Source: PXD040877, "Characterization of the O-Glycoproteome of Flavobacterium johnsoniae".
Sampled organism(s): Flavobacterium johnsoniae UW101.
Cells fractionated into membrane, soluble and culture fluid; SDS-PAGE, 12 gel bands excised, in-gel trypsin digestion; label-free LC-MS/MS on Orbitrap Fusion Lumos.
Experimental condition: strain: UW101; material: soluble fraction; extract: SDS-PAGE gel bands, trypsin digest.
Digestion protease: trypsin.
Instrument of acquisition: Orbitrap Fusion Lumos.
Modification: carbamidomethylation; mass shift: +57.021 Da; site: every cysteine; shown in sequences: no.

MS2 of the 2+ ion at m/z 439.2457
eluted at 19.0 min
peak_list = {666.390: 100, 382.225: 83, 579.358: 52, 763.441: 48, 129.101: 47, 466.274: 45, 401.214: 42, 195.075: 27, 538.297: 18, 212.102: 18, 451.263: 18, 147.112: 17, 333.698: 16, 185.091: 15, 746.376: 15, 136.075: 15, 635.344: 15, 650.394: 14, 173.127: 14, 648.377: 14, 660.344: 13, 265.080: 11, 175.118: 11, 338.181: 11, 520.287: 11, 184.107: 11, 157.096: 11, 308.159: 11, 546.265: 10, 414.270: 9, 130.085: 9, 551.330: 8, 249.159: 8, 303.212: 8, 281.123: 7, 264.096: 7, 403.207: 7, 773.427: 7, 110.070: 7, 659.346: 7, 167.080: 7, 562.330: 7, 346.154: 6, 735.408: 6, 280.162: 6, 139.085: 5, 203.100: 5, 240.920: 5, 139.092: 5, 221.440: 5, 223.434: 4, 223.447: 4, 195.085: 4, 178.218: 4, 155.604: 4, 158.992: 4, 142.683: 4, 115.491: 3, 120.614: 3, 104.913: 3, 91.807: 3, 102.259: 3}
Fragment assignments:
ion	m/z
y1 +K	147.112
y2 +R	303.212
y3 +Y	466.274
y4 +L	579.358
y5 +S	666.390
y5 2+	333.698
y6 +P	763.441
y6 2+	382.225
b2 +NP	212.102
y1-H2O	129.101
y1-NH3	130.085
y4-NH3	562.330
y5-H2O	648.377
b2-NH3	195.075
b3-H2O	281.123
a2	184.107
int. PS-CO	157.096
int. PS-H2O	167.080
int. PS	185.091
int. SLYR	520.287
imm Y	136.075
Top hit: NPSLYRK
Confidence: near certain
Formula: C39H64N12O11; Monoisotopic mass: 876.4818 Da; Precursor error: -5.6 ppm; Matched intensity: 62%; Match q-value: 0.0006; Source protein: Prolyl 4-hydroxylase alpha subunit domain-containing protein (Fjoh_1574, A5FJL5); Protein positions: 46-52; Order not fixed by the main ion series: none